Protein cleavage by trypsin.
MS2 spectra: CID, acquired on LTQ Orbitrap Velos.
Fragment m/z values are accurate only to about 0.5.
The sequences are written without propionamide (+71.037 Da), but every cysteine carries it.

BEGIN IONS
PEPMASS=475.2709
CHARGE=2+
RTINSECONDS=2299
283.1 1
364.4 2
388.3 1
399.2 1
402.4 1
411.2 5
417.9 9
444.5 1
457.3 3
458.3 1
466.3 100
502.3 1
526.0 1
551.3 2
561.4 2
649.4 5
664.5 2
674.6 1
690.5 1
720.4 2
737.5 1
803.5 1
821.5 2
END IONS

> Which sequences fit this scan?
GATAFILEK (confidence 99%)

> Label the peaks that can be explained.
466.3 is prec-H2O²⁺, 649.4 is y5, 411.2 is y7²⁺, 821.5 is y7, 561.4 is b6, 720.4 is y6

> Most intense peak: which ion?
At m/z 466.3 the ion is prec-H2O²⁺, which denotes the whole peptide after loss of water.